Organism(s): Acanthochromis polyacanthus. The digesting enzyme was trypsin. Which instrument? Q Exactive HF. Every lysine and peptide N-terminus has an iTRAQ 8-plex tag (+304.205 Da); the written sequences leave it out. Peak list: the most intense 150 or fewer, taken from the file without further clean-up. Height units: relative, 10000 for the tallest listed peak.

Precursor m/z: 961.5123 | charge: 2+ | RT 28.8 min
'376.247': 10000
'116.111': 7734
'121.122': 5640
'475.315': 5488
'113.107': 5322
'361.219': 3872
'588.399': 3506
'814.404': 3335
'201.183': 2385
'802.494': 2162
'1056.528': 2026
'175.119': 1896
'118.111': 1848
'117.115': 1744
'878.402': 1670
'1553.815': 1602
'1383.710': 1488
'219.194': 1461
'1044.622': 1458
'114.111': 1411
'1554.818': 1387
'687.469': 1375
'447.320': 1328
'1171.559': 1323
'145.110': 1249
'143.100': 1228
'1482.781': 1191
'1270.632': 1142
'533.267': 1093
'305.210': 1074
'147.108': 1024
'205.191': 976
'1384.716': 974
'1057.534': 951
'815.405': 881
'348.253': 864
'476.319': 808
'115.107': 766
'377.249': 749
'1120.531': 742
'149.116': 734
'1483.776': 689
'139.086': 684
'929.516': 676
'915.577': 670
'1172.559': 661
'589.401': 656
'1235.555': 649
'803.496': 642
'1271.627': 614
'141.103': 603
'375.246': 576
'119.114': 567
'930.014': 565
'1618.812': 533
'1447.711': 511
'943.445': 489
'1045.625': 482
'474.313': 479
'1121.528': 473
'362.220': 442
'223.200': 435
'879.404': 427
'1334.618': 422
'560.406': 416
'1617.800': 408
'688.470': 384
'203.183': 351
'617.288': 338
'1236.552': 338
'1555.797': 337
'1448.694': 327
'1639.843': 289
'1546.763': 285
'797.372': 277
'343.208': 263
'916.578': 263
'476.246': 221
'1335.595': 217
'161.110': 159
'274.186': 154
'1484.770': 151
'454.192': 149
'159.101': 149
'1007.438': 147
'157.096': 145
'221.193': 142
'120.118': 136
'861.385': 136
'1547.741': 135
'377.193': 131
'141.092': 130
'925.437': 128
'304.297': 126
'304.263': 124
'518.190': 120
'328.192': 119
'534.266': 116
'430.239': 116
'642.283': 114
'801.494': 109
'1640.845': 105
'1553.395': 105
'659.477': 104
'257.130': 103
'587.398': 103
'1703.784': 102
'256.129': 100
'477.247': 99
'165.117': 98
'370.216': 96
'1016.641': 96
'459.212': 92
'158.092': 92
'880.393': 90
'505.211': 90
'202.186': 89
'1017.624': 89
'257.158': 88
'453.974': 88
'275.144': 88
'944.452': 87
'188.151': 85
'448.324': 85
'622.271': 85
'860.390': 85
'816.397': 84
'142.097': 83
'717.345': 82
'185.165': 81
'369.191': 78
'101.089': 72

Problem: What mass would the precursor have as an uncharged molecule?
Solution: 1921.010 Da, found by subtracting 1.00728 from the m/z and multiplying the difference by 2.

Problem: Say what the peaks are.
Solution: y1+ 175.119, y2+ 274.186, y3+ 361.219, y4+ 476.246, y8+ 878.402, y9+ 1007.438, y10+ 1120.531, y11+ 1235.555, y12+ 1334.618, y13+ 1447.711, y14+ 1546.763, b1+ 376.247, b2+ 475.315, b3+ 588.399, b4+ 687.469, b5+ 802.494, b6+ 915.577, b7+ 1044.622, y1-NH3+ 158.092, y2-NH3+ 257.158, y3-H2O+ 343.208, y4-NH3+ 459.212, y8-CH4SO+ 814.404, y8-H2O+ 860.390, y8-NH3+ 861.385, y9-CH4SO+ 943.445, y10-CH4SO+ 1056.528, y11-CH4SO+ 1171.559, y12-CH4SO+ 1270.632, y13-CH4SO+ 1383.710, y14-CH4SO+ 1482.781, a1+ 348.253, a2+ 447.320, a3+ 560.406, a4+ 659.477, parent-CH4SO++ 929.516, int. PGT 256.129, int. PGTM[+15.9949]D 518.190, intact tag 305.210, reporter 113.107, reporter 114.111, reporter 115.107, reporter 116.111, reporter 117.115, reporter 118.111, reporter 119.114, reporter 120.118, reporter 121.122, y3+ iso1 362.220, b1+ iso1 377.249, a2+ iso1 448.324, b2+ iso1 476.319, y4+ iso1 477.247, b3+ iso1 589.401, b4+ iso1 688.470, b5+ iso1 803.496, y8-CH4SO+ iso1 815.405, y8+ iso1 879.404, b6+ iso1 916.578, parent-CH4SO++ iso1 930.014, y9-CH4SO+ iso1 944.452, b7+ iso1 1045.625, y10-CH4SO+ iso1 1057.534, y10+ iso1 1121.528, y11-CH4SO+ iso1 1172.559, y11+ iso1 1236.552, y12-CH4SO+ iso1 1271.627, y13-CH4SO+ iso1 1384.716, y14-CH4SO+ iso1 1483.776, y14-CH4SO+ iso2 1484.770

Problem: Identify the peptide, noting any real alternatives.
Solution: AVLVDLEPGTM[+15.9949]DSVR
Assignment confidence: 98%

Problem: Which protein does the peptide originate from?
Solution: Tubulin beta chain (A0A3Q1GG69), residues 63 to 77 (not unique: other genes encoding it, 2).

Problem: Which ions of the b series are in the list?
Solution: b1, b2, b3, b4, b5, b6 and b7.

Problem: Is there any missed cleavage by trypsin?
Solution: No site was missed.

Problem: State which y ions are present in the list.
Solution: y1, y2, y3, y4, y8, y9, y10, y11, y12, y13 and y14.